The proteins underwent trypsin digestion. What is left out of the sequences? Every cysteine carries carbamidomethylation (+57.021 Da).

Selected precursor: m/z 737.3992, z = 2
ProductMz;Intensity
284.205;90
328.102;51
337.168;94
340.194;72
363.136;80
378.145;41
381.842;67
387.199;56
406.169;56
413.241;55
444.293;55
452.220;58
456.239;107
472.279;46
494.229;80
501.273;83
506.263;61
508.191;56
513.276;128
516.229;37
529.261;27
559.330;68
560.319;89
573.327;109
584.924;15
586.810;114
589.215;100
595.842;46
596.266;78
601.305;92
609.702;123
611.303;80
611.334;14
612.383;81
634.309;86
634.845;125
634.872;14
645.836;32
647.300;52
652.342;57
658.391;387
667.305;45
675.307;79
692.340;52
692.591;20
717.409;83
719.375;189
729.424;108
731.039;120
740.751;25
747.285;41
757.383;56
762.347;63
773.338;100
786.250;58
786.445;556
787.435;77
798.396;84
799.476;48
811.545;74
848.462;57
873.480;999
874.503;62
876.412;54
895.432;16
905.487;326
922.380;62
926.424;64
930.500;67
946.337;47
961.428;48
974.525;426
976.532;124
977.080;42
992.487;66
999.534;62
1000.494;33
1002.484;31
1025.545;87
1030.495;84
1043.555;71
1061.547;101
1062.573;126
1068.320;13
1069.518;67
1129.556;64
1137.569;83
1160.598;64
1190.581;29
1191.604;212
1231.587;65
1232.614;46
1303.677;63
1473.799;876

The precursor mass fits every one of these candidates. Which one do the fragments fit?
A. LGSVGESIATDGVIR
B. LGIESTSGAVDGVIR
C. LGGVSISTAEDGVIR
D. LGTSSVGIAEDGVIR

B, that is, LGIESTSGAVDGVIR. Ion matches (b and y): 5 for A, 13 for B, 6 for C and 6 for D.

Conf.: firm
Peak identities:
- y9, 873.48
- y8, 786.45
- y10, 974.53
- y6, 658.39
- y12-H2O^2+, 586.81
- y7, 729.42
- y11, 1061.55
- b11, 1030.50
- b9-H2O, 798.40
- y11-H2O, 1043.56
- y5, 559.33
- b12-H2O, 1069.52
- y13, 1303.68
- y13^2+, 652.34
- b4, 413.24
- y4, 444.29
- y12, 1190.58